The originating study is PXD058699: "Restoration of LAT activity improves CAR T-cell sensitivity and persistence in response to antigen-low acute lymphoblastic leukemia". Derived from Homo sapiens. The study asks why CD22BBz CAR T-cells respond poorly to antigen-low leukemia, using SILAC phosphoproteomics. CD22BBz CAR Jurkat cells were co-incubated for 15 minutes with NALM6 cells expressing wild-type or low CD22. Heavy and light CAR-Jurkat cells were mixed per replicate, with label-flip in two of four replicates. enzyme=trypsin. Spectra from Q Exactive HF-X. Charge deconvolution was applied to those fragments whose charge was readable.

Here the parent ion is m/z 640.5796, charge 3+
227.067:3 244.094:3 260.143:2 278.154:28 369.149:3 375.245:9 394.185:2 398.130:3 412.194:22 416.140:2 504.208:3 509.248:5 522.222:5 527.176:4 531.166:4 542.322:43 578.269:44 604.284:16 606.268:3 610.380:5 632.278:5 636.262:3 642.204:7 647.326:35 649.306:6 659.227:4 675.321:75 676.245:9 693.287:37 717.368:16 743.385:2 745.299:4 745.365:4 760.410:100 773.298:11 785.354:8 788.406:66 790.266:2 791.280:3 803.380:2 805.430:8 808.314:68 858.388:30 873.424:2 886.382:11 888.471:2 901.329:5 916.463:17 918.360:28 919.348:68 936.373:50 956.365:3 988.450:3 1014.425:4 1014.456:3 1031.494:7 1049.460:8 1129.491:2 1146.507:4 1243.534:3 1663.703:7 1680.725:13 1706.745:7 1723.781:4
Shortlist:
1. AS[+79.9663]RDPS[+79.9663]PIQDGNEDMK: 0.99
Mods: phosphorylation on S2 and phosphorylation on S6 | Elemental formula: C70H116N22O35P2S | Error: +0.0 ppm | Explained intensity: 38% | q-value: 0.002 | From protein: Calcium/calmodulin-dependent protein kinase type IV (CAMK4, Q16566) | Location: 355-370 | Neutral mass: 1918.717 Da | Residues the ladder does not order: A1-S6, E13-D14, M15-K16
Interpreted peaks: y2-H2O+ at 260.143, y2+ at 278.154, b4-H3PO4+ at 412.194, internal-DGNE at 416.140, y4-H2O+ at 504.208, b5-H3PO4+ at 509.248, y4+ at 522.222, y5+ at 636.262, b6-H3PO4+ at 676.245, y6+ at 693.287, b7-H3PO4+ at 773.298, y7-NH3+ at 791.280, y7+ at 808.314, b8-H3PO4+ at 886.382, y8-H2O+ at 918.360, y8-NH3+ at 919.348, y8+ at 936.373, y9+ at 1049.460, y10+ at 1146.507